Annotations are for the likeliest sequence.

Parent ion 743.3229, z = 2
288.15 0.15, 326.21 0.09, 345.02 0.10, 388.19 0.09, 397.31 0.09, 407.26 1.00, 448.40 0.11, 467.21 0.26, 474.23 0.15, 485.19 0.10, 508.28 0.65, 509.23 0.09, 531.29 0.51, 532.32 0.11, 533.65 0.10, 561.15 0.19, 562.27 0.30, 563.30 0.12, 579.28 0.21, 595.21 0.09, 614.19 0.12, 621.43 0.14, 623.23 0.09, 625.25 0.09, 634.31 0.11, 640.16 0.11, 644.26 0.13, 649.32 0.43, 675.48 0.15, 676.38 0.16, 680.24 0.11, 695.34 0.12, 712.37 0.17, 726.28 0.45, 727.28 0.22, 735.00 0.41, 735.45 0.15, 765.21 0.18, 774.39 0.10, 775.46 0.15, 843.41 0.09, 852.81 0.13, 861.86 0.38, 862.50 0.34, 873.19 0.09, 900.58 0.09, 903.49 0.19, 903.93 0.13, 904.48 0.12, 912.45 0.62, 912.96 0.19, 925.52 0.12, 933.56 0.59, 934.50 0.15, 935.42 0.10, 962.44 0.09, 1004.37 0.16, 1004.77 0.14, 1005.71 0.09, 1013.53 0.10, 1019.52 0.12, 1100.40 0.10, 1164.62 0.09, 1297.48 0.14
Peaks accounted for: 288.15 = y2 +IR; 448.40 = y3 +C(cam); 562.27 = y4 +N; 675.48 = y5 +I; 774.39 = y6 +V; 903.49 = y7 +E; 712.37 = b6; 563.30 = y4 iso1
Hits:
  C(cam)GSYDEVINC(cam)IR [90%]
Mods: carbamidomethylation on C1 and carbamidomethylation on C10
Chemical formula: C60H96N18O22S2
Theoretical neutral mass: 1484.6388 Da
Mass error: -5.1 ppm
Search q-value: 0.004
Protein match: Calmodulin (AB1Y20_001329, A0AB34KD48)
Observed mass: 1484.631 Da
Residues the ladder does not order: C1-D5, I11-R12

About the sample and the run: Source organism: Prymnesium parvum. Conditions of this sample: strain: 12B1; material: lyophilized cell pellet; extract: tryptic peptides (urea/SDS lysate). Peptides were generated by digestion with trypsin. Run on Orbitrap Fusion, fragmented with CID. Fragment tolerance: 0.5 m/z.